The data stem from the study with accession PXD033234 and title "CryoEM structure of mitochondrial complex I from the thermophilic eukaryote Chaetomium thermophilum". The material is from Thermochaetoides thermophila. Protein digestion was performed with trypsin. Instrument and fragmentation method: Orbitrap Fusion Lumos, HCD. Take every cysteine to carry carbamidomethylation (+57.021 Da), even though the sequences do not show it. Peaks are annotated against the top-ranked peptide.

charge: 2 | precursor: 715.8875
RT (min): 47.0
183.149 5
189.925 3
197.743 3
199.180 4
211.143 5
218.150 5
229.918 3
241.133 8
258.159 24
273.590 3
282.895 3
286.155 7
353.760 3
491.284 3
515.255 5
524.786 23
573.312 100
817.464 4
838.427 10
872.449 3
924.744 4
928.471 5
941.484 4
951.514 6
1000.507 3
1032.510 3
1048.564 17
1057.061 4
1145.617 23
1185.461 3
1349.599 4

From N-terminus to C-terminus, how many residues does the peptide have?
It contains 13 residues.

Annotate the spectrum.
183.149  internal PL-CO
211.143  internal PL
218.150  y2
258.159  a2
286.155  b2
491.284  y5
524.786  y10(2+)
573.312  y11(2+)
838.427  y8
951.514  y9
1048.564  y10
1145.617  y11

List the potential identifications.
{"WVPPLAEFTTAAK": "99%"}

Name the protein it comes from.
Kinesin-like protein (CTHT_0034320, G0S663, Chaetomium thermophilum), residues 385 to 397.

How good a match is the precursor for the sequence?
The mass error is -0.1 ppm, as the calculated m/z is 715.8876.

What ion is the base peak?
You are looking at y11(2+) at m/z 573.312, which corresponds to the last 11 residues (PPLAEFTTAAK), charge 2+.